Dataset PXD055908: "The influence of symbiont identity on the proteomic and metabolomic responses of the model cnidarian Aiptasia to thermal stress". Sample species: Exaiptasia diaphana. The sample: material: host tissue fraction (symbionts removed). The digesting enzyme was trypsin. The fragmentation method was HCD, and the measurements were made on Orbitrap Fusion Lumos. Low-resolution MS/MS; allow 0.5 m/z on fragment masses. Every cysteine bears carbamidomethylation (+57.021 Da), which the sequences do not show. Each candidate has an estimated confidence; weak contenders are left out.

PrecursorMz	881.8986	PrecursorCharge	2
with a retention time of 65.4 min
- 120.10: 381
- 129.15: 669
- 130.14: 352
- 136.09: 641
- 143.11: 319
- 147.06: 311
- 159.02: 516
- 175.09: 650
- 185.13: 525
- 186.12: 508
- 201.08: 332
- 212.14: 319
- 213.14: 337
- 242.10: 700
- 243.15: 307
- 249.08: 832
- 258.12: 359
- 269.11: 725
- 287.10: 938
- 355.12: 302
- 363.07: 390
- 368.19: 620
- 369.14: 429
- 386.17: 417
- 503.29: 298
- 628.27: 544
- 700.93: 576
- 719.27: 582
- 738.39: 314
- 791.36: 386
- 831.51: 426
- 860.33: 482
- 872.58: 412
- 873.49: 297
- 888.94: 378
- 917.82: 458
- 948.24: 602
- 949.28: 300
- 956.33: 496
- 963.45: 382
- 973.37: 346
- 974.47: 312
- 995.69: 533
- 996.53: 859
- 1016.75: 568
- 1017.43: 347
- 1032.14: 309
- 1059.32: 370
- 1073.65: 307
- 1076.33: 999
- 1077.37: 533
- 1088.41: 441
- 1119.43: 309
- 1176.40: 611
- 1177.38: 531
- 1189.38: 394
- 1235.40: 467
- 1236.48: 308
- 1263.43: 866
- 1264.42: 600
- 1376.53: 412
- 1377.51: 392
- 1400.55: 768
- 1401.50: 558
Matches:
1. M[Oxidation]TNPNIQNDFSYFR (99%)
PTMs: oxidation on M1
Chemical formula: C77H111N21O25S
Mass error: +2.6 ppm
Explained intensity: 28%
Protein match: CYRIA/CYRIB Rac1 binding domain-containing protein (A0A913XTP9)
Protein positions: 148-161
Organism: Exaiptasia diaphana
Neutral mass: 1761.783 Da
Residues the ladder does not order: M1-T2, P4-N5, N8-D9, F10-F13
Matched peaks:
  120.10 immonium F
  136.09 immonium Y
  175.09 y1
  249.08 b2
  363.07 b3
  700.93 y11^2
  719.27 y5
  872.58 prec-H2O^2
  948.24 y7
  949.28 y7+i
  1076.33 y8
  1077.37 y8+i
  1189.38 y9
  1400.55 y11
  1401.50 y11+i